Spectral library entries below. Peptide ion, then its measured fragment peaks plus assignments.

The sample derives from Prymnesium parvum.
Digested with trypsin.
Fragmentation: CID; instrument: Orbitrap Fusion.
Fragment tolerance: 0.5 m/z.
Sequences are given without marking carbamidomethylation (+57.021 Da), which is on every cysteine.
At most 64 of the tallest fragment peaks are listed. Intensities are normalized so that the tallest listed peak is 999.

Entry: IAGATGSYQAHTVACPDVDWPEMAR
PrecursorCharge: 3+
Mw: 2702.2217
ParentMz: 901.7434
peaks:
- [299.11, 338]
- [427.16, 121]
- [430.18, 408]
- [491.36, 86]
- [543.32, 641]
- [603.34, 554, "y5+"]
- [604.35, 133, "y5+ isotope"]
- [608.23, 186]
- [613.33, 105]
- [641.27, 95]
- [656.32, 174]
- [656.73, 98]
- [687.40, 191]
- [688.07, 133]
- [688.53, 170]
- [726.84, 82]
- [735.88, 192, "b15-H2O++"]
- [742.84, 150]
- [743.32, 618]
- [744.93, 109, "b15++"]
- [749.55, 140]
- [789.33, 641, "y6+"]
- [790.37, 145, "y6+ isotope"]
- [849.35, 111, "b9+"]
- [850.74, 105]
- [857.61, 157]
- [870.03, 112]
- [874.50, 93]
- [883.52, 187]
- [883.90, 168]
- [884.40, 142]
- [890.03, 104]
- [891.73, 186]
- [892.79, 131]
- [916.43, 81]
- [924.33, 92]
- [1003.43, 129, "y8+"]
- [1003.88, 85]
- [1015.46, 90]
- [1032.56, 83]
- [1051.03, 155, "b20++"]
- [1059.36, 88]
- [1073.49, 94, "y18++"]
- [1073.94, 169]
- [1117.01, 81, "y19++"]
- [1145.49, 271, "y20++"]
- [1145.93, 87]
- [1196.09, 370, "y21++"]
- [1196.56, 196]
- [1215.57, 999, "y10+"]
- [1216.48, 170, "y10+ isotope"]
- [1258.71, 108]
- [1260.05, 192, "y23++"]
- [1260.68, 115]
- [1278.82, 119]
- [1295.54, 86, "y24++"]
- [1328.49, 233]
- [1328.85, 105]
- [1375.63, 343, "y11+"]
- [1446.38, 150]
- [1447.67, 94]
- [1484.73, 128]
- [1485.72, 97]
- [1488.73, 264, "b15+"]
Match probability: 99%